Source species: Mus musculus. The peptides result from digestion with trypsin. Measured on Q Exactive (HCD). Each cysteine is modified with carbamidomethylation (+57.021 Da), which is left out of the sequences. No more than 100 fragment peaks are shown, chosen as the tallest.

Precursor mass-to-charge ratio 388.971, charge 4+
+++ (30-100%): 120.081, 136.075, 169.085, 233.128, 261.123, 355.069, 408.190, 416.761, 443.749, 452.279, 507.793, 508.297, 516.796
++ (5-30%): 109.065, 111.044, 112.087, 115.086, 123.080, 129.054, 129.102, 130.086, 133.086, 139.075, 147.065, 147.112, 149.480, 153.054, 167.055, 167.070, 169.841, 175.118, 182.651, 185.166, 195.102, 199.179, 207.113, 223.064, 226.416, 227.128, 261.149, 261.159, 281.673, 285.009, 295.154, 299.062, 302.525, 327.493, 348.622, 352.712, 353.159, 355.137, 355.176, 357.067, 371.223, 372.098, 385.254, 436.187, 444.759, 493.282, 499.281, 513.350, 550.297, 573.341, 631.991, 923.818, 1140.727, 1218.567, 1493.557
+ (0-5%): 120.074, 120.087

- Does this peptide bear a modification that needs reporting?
  No.

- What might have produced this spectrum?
  - PYFLEAYRPIRK 99%

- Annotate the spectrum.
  {"112.087": "imm. R-NH3", "120.081": "imm. F", "129.102": "y1-H2O+", "130.086": "y1-NH3+", "136.075": "imm. Y", "147.112": "y1+", "233.128": "a2+", "261.123": "b2+", "261.159": "FL internal", "408.190": "b3+", "416.761": "y6++", "452.279": "y7++", "507.793": "y8-H2O++", "508.297": "y8-H2O++ isotope", "513.350": "y4+", "516.796": "y8++", "573.341": "y9++"}

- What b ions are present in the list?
  b2 and b3.

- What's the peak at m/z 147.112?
  What appears at m/z 147.112 is y1+, namely the last residue (K), charge 1+.